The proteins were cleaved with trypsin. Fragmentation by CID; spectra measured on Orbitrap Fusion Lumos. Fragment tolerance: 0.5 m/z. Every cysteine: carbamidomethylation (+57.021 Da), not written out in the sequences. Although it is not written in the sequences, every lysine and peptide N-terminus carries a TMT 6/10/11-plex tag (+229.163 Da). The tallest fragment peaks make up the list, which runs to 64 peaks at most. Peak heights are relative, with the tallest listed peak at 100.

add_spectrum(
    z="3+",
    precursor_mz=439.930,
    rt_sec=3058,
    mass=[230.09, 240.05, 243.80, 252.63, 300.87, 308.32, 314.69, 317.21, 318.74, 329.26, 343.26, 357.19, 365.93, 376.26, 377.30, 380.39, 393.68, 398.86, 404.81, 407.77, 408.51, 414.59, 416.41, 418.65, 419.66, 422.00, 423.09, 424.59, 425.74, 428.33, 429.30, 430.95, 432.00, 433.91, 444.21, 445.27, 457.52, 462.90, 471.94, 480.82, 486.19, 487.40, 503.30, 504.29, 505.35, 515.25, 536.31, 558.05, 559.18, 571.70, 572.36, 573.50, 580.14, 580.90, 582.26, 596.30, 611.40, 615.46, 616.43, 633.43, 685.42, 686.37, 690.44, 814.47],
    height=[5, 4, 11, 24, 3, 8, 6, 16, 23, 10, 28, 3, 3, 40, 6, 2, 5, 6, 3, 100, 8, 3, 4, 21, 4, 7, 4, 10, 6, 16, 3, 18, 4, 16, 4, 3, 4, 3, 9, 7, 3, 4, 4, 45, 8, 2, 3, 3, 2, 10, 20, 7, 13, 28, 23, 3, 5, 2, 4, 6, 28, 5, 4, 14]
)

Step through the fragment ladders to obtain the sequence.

Precursor at m/z 439.930 and 3+, hence neutral mass 1316.768 Da.

The y ladder begins at 19.018 (water plus a proton) and is read from the C-terminus:
y1 376.26: +357.24 = K(+229.16)
y2 504.29: +128.03 = Q
y3 633.43: +129.14 = E
The whole peptide (MH+) lies 684.35 above the last y ion, matching a gap of unknown composition

Take a proton (1.007) as the start and read the b series from the N-terminus:
b1 329.26: +328.25 = V with the terminal +229.16
b3 572.36: +243.10 = tentatively D + Q, or E + N, or G + W, or R + S, order unknown
b4 685.42: +113.06 = L/I
b5 814.47: +129.05 = E
Between the last b ion and the whole peptide (MH+ - H2O): 485.29 = tentatively K(+229.16) + Q, order unknown

Partial sequence: V[gap 243.10]LEQK. Any L could be I.

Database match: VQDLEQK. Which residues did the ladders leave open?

QD weighs 243.086, for the gap of 243.10.
The peptide's calculated mass is 1316.771 Da.

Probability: 99%
Fragment ions:
* 252.63 = y2++
* 317.21 = y3++
* 329.26 = b1
* 343.26 = b4++
* 376.26 = y1
* 377.30 = y1 isotope
* 407.77 = b5++
* 433.91 = prec-H2O+++
* 471.94 = b6++
* 504.29 = y2
* 505.35 = y2 isotope
* 572.36 = b3
* 573.50 = b3 isotope
* 633.43 = y3
* 685.42 = b4
* 686.37 = b4 isotope
* 814.47 = b5